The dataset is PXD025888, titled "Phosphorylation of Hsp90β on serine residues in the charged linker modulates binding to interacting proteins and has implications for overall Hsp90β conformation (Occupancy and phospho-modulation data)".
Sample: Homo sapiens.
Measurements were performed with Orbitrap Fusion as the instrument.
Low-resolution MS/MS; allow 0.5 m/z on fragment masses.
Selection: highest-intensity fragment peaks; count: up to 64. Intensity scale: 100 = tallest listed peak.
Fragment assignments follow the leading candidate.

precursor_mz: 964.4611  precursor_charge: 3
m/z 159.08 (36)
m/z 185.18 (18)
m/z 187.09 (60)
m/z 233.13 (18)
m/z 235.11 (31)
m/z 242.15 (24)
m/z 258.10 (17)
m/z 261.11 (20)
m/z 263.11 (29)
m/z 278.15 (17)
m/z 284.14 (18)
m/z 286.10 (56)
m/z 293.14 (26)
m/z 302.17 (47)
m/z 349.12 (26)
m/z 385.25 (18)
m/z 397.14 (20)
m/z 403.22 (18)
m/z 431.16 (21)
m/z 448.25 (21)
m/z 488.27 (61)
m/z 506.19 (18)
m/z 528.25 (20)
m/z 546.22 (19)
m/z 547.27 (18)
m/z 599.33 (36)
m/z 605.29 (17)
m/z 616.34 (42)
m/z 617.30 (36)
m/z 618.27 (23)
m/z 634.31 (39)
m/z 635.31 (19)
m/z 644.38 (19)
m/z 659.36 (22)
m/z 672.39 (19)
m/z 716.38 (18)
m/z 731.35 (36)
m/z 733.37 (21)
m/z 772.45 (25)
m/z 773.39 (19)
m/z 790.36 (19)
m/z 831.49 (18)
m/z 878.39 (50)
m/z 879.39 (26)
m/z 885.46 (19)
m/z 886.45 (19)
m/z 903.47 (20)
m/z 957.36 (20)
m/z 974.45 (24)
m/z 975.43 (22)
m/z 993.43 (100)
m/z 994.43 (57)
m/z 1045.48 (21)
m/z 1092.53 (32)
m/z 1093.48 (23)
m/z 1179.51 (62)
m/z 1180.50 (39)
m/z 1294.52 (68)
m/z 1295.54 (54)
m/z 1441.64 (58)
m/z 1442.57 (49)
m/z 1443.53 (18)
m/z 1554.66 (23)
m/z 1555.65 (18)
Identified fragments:
W immonium	159.08
b2	187.09
a3	258.10
y2-H2O	284.14
b3	286.10
y2	302.17
b4-H2O	431.16
y3	488.27
b5-NH3	546.22
y4-NH3	599.33
b12++	605.29
y4	616.34
b6	634.31
b6 iso1	635.31
b7-NH3	716.38
y5	731.35
b7	733.37
b8-H2O	772.45
b8	790.36
y6	878.39
y6 iso1	879.39
b9-H2O	885.46
b9	903.47
b10-NH3	957.36
b10	974.45
y7	993.43
y7 iso1	994.43
b11	1045.48
y8	1092.53
y8 iso1	1093.48
y9	1179.51
y9 iso1	1180.50
y10	1294.52
y11	1441.64
y11 iso1	1442.57
y12	1554.66
y12 iso1	1555.65
Peptide candidates:
  DAVYNAVGLAAYELFDSVDFDQWFK(+8) (confidence 99%)
Mods: a heavy SILAC label on K25
Elemental formula: C130[13C]6H187N27[15N]2O41
Share of listed intensity explained: 68%
From protein: Importin-11 (IPO11, Q9UI26)
Stretches of unproven order: D1-A2, Y4-A6, F24-K25